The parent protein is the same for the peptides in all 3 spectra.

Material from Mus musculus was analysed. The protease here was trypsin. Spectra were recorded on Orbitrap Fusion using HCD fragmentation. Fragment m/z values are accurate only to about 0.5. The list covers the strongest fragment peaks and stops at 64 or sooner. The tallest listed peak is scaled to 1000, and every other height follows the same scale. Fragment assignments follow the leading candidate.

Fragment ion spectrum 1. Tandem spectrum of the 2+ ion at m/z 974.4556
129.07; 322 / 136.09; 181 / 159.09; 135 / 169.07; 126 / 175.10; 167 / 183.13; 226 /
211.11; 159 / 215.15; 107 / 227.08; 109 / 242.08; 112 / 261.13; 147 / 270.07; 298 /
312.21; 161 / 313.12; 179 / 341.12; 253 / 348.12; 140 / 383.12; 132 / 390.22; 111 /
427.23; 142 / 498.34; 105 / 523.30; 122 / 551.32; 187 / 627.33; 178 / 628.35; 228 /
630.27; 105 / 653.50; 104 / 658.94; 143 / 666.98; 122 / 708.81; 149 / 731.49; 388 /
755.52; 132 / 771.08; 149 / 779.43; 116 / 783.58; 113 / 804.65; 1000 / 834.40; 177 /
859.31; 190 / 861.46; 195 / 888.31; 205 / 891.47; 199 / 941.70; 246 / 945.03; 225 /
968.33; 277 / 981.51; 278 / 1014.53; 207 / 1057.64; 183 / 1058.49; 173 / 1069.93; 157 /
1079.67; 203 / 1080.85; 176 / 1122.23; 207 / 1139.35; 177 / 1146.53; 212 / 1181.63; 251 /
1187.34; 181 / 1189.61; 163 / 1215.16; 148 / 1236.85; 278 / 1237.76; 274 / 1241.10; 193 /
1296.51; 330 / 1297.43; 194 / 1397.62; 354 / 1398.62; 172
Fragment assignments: y(7) (731.49) | y(8) +C (834.40) | y(9) +F (981.51) | y(11) +AE (1181.63) | y(12) +D (1296.51) | y(13) +T (1397.62) | y(15)²⁺ +PI (804.65) | b(3) +GDP (270.07) | b(4) +A (341.12) | b(6) +PI (551.32) | y(1)-H2O (129.07) | a(3) (242.08) | a(6) (523.30) | a(4) or y(3)-H2O (313.12) | y(12) isotope (1297.43) | y(13) isotope (1398.62)
Proposed sequence: GDPAPITDAEFCPSSEIAK
Estimated confidence: high, 99%

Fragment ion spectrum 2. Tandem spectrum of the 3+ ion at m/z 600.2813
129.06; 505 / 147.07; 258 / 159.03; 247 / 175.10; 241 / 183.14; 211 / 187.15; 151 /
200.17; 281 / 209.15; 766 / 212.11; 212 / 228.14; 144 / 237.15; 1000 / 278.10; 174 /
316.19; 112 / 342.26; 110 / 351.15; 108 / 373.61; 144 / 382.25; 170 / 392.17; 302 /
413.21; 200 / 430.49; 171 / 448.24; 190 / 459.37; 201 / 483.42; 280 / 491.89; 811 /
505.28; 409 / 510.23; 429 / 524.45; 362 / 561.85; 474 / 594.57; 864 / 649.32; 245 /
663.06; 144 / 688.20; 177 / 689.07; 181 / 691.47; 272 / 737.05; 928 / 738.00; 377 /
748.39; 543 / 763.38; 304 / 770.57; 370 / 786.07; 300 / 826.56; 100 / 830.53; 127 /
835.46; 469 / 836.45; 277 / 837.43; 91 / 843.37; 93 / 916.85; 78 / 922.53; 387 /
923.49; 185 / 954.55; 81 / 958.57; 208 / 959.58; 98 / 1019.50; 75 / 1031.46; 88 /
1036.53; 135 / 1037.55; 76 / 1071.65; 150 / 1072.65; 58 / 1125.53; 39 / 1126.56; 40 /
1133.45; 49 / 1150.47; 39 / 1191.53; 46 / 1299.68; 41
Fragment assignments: y(1) +K (147.07) | y(2) +M (278.10) | y(3) +N (392.17) | y(4) +L (505.28) | y(5) +W (691.47) | y(6) +G (748.39) | y(7) +S (835.46) | y(8) +S (922.53) | y(9) +N (1036.53) | y(10) +N (1150.47) | b(2) +HV (237.15) | b(4) +PN (448.24) | b(6) +SN (649.32) | b(7) +N (763.38) | b(7)²⁺ (382.25) | y(1)-H2O (129.06) | y(9)-NH3 (1019.50) | y(10)-NH3 (1133.45) | b(3)-H2O (316.19) | a(2) (209.15) | precursor-H2O³⁺ (594.57) | W immonium (159.03) | y(7) isotope (836.45) | y(8) isotope (923.49) | y(9) isotope (1037.55)
Proposed sequence: HVPNSNNNSSGWLNMK
Estimated confidence: high, 99%

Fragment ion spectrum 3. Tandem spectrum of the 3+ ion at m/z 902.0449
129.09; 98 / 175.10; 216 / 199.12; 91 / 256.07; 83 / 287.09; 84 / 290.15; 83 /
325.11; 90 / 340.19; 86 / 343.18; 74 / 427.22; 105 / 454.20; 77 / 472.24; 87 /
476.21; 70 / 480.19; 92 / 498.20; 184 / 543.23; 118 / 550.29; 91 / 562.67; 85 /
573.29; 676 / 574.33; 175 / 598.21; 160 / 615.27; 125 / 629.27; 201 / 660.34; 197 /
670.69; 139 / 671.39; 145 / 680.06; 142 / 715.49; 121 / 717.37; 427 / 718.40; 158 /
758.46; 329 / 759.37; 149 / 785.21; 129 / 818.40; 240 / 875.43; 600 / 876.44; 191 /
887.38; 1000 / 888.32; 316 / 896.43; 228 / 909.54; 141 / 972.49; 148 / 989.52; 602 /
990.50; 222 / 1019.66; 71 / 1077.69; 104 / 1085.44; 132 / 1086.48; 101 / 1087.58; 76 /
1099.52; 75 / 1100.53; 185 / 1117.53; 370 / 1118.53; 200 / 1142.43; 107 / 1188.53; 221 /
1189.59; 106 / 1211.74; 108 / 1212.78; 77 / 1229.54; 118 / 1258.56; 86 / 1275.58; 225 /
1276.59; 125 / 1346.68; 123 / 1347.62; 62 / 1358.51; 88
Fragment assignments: y(1) +R (175.10) | y(2) +D (290.15) | y(3) +W (476.21) | y(4) +P (573.29) | y(5) +S (660.34) | y(6) +G (717.37) | y(7) +T (818.40) | y(8) +G (875.43) | y(9) +N (989.52) | y(10) +Q (1117.53) | y(11) +A (1188.53) | y(12) +S (1275.58) | y(13) +A (1346.68) | y(18)²⁺ (909.54) | b(3) +DSH (340.19) | b(4) +S (427.22) | b(5) +A (498.20) | b(6) +M (629.27) | b(8) +EE (887.38) | b(10) +PT (1085.44) | b(10)²⁺ (543.23) | b(11) +G (1142.43) | b(12) +S (1229.54) | b(12)²⁺ (615.27) | b(13) +E (1358.51) | b(13)²⁺ (680.06) | b(14)²⁺ +A (715.49) | y(9)-NH3 (972.49) | y(10)-H2O (1099.52) | y(10)-NH3 (1100.53) | y(12)-NH3 (1258.56) | b(5)-H2O (480.19) | b(7) or b(15)²⁺ (758.46) | precursor-H2O³⁺ (896.43) | y(4) isotope (574.33) | y(6) isotope (718.40) | y(8) isotope (876.44) | b(8) isotope (888.32) | y(9) isotope (990.50) | b(10) isotope (1086.48) | y(10) isotope (1118.53) | y(11) isotope (1189.59) | y(12) isotope (1276.59) | y(13) isotope (1347.62)
Proposed sequence: DSHSAMEEPTGSEASAQNGTGSPWDR
Estimated confidence: high, 99%

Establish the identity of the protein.
Pleckstrin homology domain-containing family G member 3 (Plekhg3, Q4VAC9).

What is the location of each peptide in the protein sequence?
DSHSAMEEPTGSEASAQNGTGSPWDR (31-56), HVPNSNNNSSGWLNMK (57-72), GDPAPITDAEFCPSSEIAK (918-936).

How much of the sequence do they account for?
Of 1341 residues, they cover 61 (5%).